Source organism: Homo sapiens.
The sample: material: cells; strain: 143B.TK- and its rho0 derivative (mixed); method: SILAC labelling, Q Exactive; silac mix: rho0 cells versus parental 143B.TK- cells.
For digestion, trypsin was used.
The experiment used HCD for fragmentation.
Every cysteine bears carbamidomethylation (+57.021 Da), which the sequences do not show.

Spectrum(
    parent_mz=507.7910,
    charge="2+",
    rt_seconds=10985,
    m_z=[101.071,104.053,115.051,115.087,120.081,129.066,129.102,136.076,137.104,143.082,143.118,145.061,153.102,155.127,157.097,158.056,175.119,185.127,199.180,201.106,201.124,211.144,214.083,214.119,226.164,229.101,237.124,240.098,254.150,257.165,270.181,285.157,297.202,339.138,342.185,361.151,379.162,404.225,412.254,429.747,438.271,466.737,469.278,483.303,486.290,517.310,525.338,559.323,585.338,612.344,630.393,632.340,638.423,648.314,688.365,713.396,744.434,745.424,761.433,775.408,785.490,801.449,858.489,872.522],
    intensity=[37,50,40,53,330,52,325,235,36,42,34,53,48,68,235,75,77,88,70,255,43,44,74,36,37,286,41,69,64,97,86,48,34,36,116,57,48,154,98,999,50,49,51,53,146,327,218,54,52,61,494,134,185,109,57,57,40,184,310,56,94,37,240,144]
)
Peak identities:
m/z 175.119: y1
m/z 404.225: y3
m/z 517.310: y4
m/z 630.393: y5
m/z 761.433: y6
m/z 858.489: y7
m/z 429.747: y7^2
m/z 157.097: b1
m/z 254.150: b2
m/z 129.102: a1
m/z 201.106: internal-PM-CO
m/z 229.101: internal-PM
m/z 342.185: internal-PMI
m/z 101.071: Imm-Q
m/z 104.053: Imm-M
Peptide call: [Carbamyl]-LPMILTQR, 0.99
Error: -1.7 ppm; Explained intensity: 50%; Backbone bonds with an ion: 6 of 7; From protein: Centrosomal protein of 97 kDa (CEP97, Q8IW35); Organism: Homo sapiens; Observed mass: 1013.567 Da